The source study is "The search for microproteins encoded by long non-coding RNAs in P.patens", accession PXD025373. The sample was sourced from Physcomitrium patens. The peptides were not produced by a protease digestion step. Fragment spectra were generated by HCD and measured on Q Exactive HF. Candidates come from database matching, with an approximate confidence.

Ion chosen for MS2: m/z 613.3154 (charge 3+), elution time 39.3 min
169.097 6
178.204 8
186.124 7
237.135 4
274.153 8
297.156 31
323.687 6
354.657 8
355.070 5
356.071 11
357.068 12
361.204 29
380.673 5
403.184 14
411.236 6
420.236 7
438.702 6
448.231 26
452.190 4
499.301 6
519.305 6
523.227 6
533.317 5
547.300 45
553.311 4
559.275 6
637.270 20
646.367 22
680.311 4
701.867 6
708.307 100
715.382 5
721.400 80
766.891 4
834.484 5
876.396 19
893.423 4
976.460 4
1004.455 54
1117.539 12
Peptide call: (ac)-ANHSANAPAQIPAAAHVVG (99%)
PTMs: acetylation on the N-terminus; Molecular formula: C79H124N26O25; Monoisotopic mass: 1836.9231 Da; Error: +0.7 ppm; Measured neutral mass: 1836.924 Da; Residues whose order the peaks leave open: A1-S4, P12-A13, H16-G19
Peak identities: 411.236 y4, 553.311 y6, 721.400 y8, 361.204 y8++, 834.484 y9, 452.190 b4, 523.227 b5, 637.270 b6, 708.307 b7, 354.657 b7++, 403.184 b8++, 876.396 b9, 438.702 b9++, 1004.455 b10, 1117.539 b11, 559.275 b11++, 680.311 a7, 976.460 a10, 169.097 int. AP, 237.135 int. HV, 297.156 int. PAQ, 448.231 int. PAAAH, 547.300 int. PAAAHV